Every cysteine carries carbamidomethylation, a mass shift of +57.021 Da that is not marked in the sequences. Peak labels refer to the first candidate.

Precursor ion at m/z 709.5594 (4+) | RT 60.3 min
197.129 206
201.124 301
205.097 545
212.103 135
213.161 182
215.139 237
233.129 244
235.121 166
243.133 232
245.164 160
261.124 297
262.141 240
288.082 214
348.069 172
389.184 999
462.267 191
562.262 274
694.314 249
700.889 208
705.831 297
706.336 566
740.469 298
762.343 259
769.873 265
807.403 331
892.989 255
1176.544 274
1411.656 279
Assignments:
205.097 → b2
705.831 → y12 2+
1176.544 → y10
562.262 → y4
769.873 → y14 2+
762.343 → y6
262.141 → y2
288.082 → internal GDD
Shortlist:
#1 GFDDIEWGDDFGAPHETAIAEHYDK 0.90
Modifications: none; Chemical formula: C127H171N31O44; Calculated monoisotopic mass: 2834.2096 Da; Error: -0.4 ppm; Species: Bacillus subtilis; Observed mass: 2834.208 Da; Residues the ladder does not order: G1-F2, D3-F11, G12-A13, P14-H15, E16-I19, A20-E21, H22-Y23, D24-K25

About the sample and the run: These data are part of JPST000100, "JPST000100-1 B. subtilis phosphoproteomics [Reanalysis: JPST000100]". The sample under study is from Bacillus subtilis. The sample: extract: phosphopeptide enrichment. Digestion protease: trypsin. Data were collected on TripleTOF 5600.